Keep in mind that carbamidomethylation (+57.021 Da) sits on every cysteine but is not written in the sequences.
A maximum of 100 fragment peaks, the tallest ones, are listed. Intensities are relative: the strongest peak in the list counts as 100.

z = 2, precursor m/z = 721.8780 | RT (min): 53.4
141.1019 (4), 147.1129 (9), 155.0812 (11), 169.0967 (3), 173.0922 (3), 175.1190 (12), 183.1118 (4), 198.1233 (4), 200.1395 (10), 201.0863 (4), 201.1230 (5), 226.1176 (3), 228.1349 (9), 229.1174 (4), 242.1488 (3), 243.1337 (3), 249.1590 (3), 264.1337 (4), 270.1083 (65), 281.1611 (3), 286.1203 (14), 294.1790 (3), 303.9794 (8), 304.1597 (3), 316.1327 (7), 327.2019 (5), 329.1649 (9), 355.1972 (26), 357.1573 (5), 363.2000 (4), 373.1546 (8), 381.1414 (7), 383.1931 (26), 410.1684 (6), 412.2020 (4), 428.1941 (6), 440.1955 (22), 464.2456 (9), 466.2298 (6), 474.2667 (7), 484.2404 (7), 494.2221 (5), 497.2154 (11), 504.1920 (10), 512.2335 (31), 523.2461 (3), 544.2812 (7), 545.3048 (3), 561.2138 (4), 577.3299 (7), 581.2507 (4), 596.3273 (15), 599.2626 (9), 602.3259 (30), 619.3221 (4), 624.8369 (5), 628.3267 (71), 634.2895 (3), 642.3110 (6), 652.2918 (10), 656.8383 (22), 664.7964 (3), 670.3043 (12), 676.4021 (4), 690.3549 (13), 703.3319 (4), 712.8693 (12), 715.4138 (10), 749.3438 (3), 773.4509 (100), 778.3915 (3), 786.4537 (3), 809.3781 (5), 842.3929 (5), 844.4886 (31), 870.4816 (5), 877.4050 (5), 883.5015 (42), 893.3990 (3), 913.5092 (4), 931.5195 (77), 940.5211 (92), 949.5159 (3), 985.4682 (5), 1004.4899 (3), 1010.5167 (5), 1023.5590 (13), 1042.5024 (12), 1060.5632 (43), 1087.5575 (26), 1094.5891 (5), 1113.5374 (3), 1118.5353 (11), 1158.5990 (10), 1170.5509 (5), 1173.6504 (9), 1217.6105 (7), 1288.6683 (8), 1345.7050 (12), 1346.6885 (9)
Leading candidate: PGDLESAPVLTTSR
Posterior probability: 0.99
Also possible: none in contention
Monoisotopic mass: 1441.7413 Da | Precursor mass error: +0.1 ppm | From protein: Cation-independent mannose-6-phosphate receptor (IGF2R, P08169) | Position in protein: 597-610 | Neutral mass: 1441.741 Da
Explained peaks: 141.1019 int(AP-CO); 155.0812 b2; 169.0967 int(AP); 175.1190 y1; 201.1230 int(DL-CO); 229.1174 int(DL); 243.1337 int(LE); 270.1083 b3; 355.1972 a4; 363.2000 y3; 383.1931 b4; 464.2456 y4; 484.2404 a5; 494.2221 b5-H2O; 512.2335 b5; 577.3299 y5; 581.2507 b6-H2O; 599.2626 b6; 642.3110 a7; 652.2918 b7-H2O; 670.3043 b7; 676.4021 y6; 712.8693 precursor-H2O^2; 749.3438 b8-H2O; 773.4509 y7; 844.4886 y8; 913.5092 y9-H2O; 931.5195 y9; 1060.5632 y10; 1173.6504 y11; 1288.6683 y12; 1345.7050 y13

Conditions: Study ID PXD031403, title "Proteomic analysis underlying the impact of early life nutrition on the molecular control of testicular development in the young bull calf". Taxon: Bos taurus. Recorded for this sample: material: testes parenchyma. Cleaved with trypsin. Spectra from Q Exactive, fragmentation method HCD.